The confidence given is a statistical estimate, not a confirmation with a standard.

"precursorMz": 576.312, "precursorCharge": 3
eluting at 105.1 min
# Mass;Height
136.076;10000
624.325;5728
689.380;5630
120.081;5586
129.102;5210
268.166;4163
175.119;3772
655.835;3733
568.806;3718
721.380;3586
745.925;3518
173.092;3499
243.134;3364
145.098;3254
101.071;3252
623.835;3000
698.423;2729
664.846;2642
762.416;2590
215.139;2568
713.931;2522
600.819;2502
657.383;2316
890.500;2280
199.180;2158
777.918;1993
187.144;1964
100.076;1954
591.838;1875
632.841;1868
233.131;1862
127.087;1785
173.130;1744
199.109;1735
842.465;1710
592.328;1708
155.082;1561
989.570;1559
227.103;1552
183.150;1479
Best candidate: ATLLQM[+15.9949]YKDM[+15.9949]VIIR
Match confidence: 99%
Modified residues: oxidation on M6 and oxidation on M10; Theoretical neutral mass: 1725.9157 Da; Bonds covered: 7 of 13; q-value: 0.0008; Protein match: Pyruvate dehydrogenase E1 component subunit alpha, mitochondrial (PDA1, P16387); Location: 79-92; Order taken from the database: A1-T2, M6-Y7, D9-I13
Ion assignments: 136.08 -> immonium Y | 689.38 -> y11-CH4SO^2+ | 268.17 -> b3-H2O | 175.12 -> y1 | 655.84 -> y10-H2O^2+ | 568.81 -> y9-CH4SO^2+ | 721.38 -> y11^2+ | 745.93 -> y12-CH4SO^2+ | 173.09 -> b2 | 145.10 -> a2 | 101.07 -> immonium Q | 698.42 -> y6-CH4SO | 664.85 -> y10^2+ | 762.42 -> y6 | 600.82 -> y9^2+ | 890.50 -> y7 | 777.92 -> y12^2+ | 632.84 -> y10-CH4SO^2+ | 155.08 -> b2-H2O

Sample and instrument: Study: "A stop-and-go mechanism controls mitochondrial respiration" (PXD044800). Source species: Saccharomyces cerevisiae. Sample conditions: material: mitochondria. Peptides were generated by digestion with trypsin. Spectra were acquired on Orbitrap Exploris 480.